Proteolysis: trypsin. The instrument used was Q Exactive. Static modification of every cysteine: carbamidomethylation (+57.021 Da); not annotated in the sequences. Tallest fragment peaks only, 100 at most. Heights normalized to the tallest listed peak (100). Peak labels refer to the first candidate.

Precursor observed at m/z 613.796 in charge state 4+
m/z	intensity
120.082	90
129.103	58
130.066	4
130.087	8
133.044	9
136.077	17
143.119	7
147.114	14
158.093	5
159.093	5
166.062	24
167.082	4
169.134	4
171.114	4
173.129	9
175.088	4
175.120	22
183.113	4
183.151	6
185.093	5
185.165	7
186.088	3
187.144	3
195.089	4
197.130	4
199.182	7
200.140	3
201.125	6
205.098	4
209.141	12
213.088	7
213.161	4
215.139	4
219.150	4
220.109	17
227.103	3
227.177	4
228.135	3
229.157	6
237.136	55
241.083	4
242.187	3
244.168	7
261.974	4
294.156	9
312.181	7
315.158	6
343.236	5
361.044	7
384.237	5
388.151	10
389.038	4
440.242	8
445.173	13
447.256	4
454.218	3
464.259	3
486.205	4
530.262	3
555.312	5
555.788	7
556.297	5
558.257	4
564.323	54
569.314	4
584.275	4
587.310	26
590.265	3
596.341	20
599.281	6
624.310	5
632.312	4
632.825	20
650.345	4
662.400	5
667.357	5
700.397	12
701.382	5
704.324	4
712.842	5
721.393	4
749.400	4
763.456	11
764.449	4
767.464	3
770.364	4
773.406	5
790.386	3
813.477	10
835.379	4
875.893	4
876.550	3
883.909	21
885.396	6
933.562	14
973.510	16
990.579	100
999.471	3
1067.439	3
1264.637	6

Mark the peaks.
175.120 y1 +R; 312.181 y2 +H; 440.242 y3 +Q; 587.310 y4 +F; 294.156 y4^2; 700.397 y5 +I; 813.477 y6 +L; 973.510 y7 +C; 555.788 y8^2 +H; 1264.637 y10 +PG; 632.825 y10^2; 712.842 y11^2 +C; 835.379 y13^2 +MN; 883.909 y14^2 +P; 632.312 y15^3 +K; 241.083 b2 +(-17.03)-QE; 388.151 b3 +F; 445.173 b4 +G; 558.257 b5 +L; 158.093 y1-NH3; 624.310 y10-NH3^2; 704.324 y11-NH3^2; 213.088 a2; 530.262 a5; 120.082 imm(F); 133.044 imm(C(cam))

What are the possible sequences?
(-17.03)-QEFGLKPMNCPGHCLIFQHR
Match probability: 99%

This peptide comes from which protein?
Threonine--tRNA ligase, mitochondrial 1 (THRRS, O04630), residues 398 to 417 (shared; other genes: 3).

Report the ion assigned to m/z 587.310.
The peak at m/z 587.310 is the ion y4, which here means the last 4 residues (FQHR), charge 1+.

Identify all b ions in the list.
b2, b3, b4 and b5.

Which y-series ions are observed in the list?
y1, y2, y3, y4, y5, y6, y7, y8, y10, y11, y13, y14 and y15.